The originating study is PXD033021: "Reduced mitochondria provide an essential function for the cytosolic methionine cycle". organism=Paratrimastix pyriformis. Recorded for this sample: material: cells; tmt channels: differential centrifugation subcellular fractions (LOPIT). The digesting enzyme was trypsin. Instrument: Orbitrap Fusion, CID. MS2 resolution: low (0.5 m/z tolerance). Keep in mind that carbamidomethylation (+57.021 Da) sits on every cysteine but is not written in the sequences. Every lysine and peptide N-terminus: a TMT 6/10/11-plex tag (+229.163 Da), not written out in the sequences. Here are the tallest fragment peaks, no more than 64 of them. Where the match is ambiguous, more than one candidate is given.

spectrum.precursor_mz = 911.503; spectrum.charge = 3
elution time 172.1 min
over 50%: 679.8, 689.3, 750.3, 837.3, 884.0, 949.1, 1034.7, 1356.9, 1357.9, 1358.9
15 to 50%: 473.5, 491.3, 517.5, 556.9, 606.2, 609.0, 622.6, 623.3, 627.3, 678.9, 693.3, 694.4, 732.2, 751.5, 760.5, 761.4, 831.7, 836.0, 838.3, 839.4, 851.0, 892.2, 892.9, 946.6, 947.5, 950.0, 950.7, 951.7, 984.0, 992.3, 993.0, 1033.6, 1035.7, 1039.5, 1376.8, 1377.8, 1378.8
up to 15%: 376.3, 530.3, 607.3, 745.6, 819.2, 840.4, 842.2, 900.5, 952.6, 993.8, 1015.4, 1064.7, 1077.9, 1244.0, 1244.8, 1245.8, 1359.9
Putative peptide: VFNVAWSPLLPDTLISGSDDK - 99%
Formula: C120[13C]8H200N26[15N]2O37
Share of listed intensity explained: 39%
Bonds covered: 12 of 20
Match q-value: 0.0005
Species: Paratrimastix pyriformis
Peak labels: 376.3 = y1+, 491.3 = y2+, 606.2 = y3+, 607.3 = y3+ isotope, 678.9 = b10++, 689.3 = b4+ or y11++, 693.3 = y4+, 694.4 = y4+ isotope, 745.6 = y12++, 750.3 = y5+, 760.5 = b5+, 837.3 = y6+, 838.3 = y6+ isotope, 892.2 = b14++, 946.6 = b6+, 950.7 = y7+, 951.7 = y7+ isotope, 992.3 = b16++, 1033.6 = b7+, 1356.9 = b10+, 1376.8 = y11+